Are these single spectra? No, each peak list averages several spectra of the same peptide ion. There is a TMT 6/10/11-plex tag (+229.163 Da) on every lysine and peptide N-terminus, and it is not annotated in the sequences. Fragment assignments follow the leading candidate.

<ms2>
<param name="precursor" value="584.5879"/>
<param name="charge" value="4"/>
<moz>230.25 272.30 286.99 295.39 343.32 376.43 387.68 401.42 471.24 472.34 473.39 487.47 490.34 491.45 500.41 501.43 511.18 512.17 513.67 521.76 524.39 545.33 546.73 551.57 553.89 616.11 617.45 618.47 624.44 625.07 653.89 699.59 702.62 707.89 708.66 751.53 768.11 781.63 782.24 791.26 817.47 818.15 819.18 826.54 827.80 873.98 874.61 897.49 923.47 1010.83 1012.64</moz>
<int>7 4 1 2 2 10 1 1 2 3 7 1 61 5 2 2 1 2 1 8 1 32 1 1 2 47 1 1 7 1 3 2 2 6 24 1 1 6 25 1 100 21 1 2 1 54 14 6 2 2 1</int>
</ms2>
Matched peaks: 376.43 y1+ | 472.34 y2-H2O+ | 473.39 y2-NH3+ | 490.34 y2+ | 491.45 y2+ isotope | 545.33 y8++ | 624.44 b7++ | 699.59 b9-H2O++ | 702.62 y4+ | 708.66 b9++ | 782.24 b10++ | 817.47 b11++ | 873.98 b12++
Top hit: VKDEEGMPAFALVNK, secure
Chemical formula: C97[13C]12H178N21[15N]3O29S
Intensity explained: 67%
Bond coverage: 7 of 14

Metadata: This sample is of Zea mays origin. Ions fragmented via CID. Expect fragment mass errors of up to 0.5 m/z.